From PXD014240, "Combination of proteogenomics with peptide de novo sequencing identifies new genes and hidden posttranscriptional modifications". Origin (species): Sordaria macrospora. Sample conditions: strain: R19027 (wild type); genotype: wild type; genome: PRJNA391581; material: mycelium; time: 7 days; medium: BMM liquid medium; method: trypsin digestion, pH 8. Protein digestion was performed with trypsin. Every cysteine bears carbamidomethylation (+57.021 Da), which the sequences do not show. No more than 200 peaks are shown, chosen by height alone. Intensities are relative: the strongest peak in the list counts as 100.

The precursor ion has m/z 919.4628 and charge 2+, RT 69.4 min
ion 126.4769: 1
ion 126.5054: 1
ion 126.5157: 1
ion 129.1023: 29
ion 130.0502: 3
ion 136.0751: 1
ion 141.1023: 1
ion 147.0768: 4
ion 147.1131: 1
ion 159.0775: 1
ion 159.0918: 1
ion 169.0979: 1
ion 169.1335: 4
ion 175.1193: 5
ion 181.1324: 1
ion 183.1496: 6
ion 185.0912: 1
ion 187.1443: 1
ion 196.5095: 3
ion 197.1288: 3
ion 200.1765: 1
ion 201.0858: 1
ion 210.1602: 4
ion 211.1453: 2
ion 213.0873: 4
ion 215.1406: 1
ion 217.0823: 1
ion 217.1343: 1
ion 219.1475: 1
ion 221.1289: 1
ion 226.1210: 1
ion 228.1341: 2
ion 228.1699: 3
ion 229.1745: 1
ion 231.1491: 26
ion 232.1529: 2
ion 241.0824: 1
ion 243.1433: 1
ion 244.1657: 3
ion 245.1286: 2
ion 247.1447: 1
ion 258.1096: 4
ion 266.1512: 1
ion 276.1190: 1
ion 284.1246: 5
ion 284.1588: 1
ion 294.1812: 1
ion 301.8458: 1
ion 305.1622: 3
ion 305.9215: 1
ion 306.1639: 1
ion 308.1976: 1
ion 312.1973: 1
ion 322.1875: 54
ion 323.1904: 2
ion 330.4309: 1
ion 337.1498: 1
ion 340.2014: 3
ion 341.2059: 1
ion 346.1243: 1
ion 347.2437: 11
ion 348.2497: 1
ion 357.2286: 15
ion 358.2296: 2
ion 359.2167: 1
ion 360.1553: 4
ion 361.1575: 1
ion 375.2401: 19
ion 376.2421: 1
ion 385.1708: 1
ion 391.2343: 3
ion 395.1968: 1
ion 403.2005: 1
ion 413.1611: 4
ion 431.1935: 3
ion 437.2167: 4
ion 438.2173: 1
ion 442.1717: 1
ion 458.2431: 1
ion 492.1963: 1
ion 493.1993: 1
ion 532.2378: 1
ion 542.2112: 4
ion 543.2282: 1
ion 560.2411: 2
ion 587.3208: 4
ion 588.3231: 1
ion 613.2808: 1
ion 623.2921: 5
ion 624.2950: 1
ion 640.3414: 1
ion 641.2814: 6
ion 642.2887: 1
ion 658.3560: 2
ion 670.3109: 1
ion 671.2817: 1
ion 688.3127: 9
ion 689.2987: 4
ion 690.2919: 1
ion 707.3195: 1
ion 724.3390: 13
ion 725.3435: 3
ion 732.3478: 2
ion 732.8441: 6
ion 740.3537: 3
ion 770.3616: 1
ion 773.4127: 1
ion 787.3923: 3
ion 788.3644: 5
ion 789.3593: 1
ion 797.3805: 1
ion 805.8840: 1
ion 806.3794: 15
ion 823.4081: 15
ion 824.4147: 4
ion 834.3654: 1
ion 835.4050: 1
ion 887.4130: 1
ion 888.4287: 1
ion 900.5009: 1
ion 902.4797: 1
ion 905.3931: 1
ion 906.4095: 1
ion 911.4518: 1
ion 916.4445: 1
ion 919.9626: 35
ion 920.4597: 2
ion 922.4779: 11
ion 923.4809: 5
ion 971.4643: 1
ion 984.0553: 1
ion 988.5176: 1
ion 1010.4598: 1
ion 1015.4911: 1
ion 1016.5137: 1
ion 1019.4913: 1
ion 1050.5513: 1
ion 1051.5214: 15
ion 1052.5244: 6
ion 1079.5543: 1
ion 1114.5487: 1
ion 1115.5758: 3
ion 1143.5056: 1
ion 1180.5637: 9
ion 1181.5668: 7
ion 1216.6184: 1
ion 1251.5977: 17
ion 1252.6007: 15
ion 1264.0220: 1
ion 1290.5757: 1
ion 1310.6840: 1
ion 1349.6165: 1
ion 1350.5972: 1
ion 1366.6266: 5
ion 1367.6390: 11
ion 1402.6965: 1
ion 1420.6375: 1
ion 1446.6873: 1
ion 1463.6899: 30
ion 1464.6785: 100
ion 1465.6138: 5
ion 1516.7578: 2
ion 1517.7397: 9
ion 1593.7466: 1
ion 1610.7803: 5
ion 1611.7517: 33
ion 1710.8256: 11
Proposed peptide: KVFPDAEEVVTWDFR, probability 99%
PTMs: none | Monoisotopic mass: 1836.9046 Da | Error: +3.5 ppm | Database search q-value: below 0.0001 | Protein: Methyltransferase (SMACR_07006, A0A8S8ZRQ7) | Organism: Sordaria macrospora | Precursor neutral mass: 1836.911 Da
Assignments: immonium W = 159.0918, y1 = 175.1193, internal PD-28 = 185.0912, a2 = 200.1765, internal AE = 201.0858, b2-18 = 210.1602, b2-17 = 211.1453, internal PD = 213.0873, internal FP-28 = 217.1343, internal VF-28 = 219.1475, b2 = 228.1699, b2 iso1 = 229.1745, internal FP = 245.1286, internal VF = 247.1447, internal PDA = 284.1246, y2-17 = 305.1622, y2-17 iso1 = 306.1639, y2 = 322.1875, y2 iso1 = 323.1904, a3 = 347.2437, a3 iso1 = 348.2497, b3-18 = 357.2286, b3-18 iso1 = 358.2296, internal FPD = 360.1553, internal FPD iso1 = 361.1575, b3 = 375.2401, b3 iso1 = 376.2421, internal FPDA = 431.1935, y3 = 437.2167, y3 iso1 = 438.2173, internal PDAEE = 542.2112, b5 = 587.3208, b5 iso1 = 588.3231, y4 = 623.2921, y4 iso1 = 624.2950, b6-18 = 640.3414, internal PDAEEV = 641.2814, internal PDAEEV iso1 = 642.2887, b6 = 658.3560, y5-17 = 707.3195, y5 = 724.3390, y5 iso1 = 725.3435, y12(2+) = 732.3478, b7-17 = 770.3616, b7 = 787.3923, y13(2+) = 805.8840, y6-17 = 806.3794, y6 = 823.4081, y6 iso1 = 824.4147, b8 = 916.4445, y7 = 922.4779, y7 iso1 = 923.4809, y8 = 1051.5214, y8 iso1 = 1052.5244, y9 = 1180.5637, y9 iso1 = 1181.5668, y10 = 1251.5977, y10 iso1 = 1252.6007, y11-17 = 1349.6165, y11 = 1366.6266, y12 = 1463.6899, b13 = 1516.7578, y13-17 = 1593.7466